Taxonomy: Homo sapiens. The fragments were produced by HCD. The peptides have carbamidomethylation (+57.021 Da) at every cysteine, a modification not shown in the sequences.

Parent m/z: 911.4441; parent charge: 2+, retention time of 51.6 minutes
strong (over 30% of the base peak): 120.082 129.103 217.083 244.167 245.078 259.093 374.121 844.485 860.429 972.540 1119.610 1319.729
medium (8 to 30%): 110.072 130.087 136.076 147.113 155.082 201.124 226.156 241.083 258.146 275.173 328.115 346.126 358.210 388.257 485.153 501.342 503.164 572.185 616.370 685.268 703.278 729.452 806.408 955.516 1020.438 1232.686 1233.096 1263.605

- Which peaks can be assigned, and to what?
    1119.61 y9
  245.08 b2
  129.10 y1-H2O
  120.08 imm(F)
  972.54 y8
  844.49 y7
  259.09 internal EE
  217.08 a2
  1319.73 y11
  374.12 b3
  147.11 y1
  1232.69 y10
  616.37 y5
  501.34 y4
  388.26 y3
  955.52 y8-NH3
  503.16 b4
  572.19 b5-H2O
  275.17 y2
  729.45 y6
  258.15 y2-NH3
  241.08 internal EE-H2O
  346.13 a3
  685.27 b6-H2O
  201.12 internal SL
  703.28 b6
  130.09 y1-NH3
  485.15 b4-H2O

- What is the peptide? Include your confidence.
  DEEESLFQDIDLLQK - 99%